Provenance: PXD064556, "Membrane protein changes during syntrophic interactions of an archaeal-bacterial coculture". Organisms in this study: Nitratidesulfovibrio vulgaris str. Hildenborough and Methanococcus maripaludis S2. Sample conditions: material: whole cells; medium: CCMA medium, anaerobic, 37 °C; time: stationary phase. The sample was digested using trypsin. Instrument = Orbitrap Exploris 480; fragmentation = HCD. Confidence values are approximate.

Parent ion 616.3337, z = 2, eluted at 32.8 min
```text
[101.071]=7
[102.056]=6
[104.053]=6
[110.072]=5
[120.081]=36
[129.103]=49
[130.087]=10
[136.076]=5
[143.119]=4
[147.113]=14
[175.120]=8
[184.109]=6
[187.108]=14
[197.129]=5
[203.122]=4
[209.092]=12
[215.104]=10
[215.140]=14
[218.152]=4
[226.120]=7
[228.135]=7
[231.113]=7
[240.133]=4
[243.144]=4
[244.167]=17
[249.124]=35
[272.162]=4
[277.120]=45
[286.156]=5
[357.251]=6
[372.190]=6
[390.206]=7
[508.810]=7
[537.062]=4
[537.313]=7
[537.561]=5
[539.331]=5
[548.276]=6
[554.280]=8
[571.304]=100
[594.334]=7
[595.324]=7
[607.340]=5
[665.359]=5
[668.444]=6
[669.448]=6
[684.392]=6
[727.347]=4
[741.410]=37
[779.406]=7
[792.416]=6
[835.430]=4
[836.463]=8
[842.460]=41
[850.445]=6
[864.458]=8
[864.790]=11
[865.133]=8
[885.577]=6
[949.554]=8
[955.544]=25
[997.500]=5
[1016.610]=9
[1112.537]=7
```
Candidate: FELTGIPPAMR
ID confidence: high
Modifications: none | Mass error: +7.9 ppm | Matched intensity: 53% | Bond coverage: 6 of 10 | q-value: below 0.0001 | Taxon: Nitratidesulfovibrio vulgaris | Stretches of unproven order: F1-E2, P7-M10
Assignments: 175.12 -> y1, 571.30 -> y5, 286.16 -> y5 2+, 684.39 -> y6, 741.41 -> y7, 842.46 -> y8, 955.54 -> y9, 277.12 -> b2, 390.21 -> b3, 548.28 -> b5, 554.28 -> y5-NH3, 372.19 -> b3-H2O, 249.12 -> a2, 197.13 -> int LT-H2O, 215.14 -> int LT, 272.16 -> int LTG, 102.06 -> imm. E, 104.05 -> imm. M, 120.08 -> imm. F